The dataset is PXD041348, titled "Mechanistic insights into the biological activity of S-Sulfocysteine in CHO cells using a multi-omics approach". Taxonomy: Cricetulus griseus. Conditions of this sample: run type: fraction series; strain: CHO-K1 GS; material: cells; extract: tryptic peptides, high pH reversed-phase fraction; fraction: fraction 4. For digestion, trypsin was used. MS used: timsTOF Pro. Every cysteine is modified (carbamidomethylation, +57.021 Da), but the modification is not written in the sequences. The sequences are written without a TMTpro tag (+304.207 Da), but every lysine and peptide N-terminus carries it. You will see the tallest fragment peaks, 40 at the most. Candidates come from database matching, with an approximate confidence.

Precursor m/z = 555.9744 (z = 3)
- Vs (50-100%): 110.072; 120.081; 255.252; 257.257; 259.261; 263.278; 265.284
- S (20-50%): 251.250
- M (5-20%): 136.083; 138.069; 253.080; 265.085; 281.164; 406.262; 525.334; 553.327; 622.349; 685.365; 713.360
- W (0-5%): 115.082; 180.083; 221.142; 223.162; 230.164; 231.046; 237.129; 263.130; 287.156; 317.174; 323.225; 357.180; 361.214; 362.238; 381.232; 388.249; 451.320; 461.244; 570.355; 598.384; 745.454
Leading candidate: TFCHAFFK
ID confidence: firm
Modified residues: only the fixed ones; Formula: C67[13C]14H118N14[15N]4O17S; Error: +1.2 ppm; Bond coverage: 6 of 7; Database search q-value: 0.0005; Species: Cricetulus griseus; Precursor neutral mass: 1664.901 Da
Peaks accounted for:
imm H: 110.072
imm F: 120.081
b1: 406.262
y1: 451.320
a2: 525.334
b2: 553.327
y2: 598.384
a3: 685.365
b3: 713.360
y3: 745.454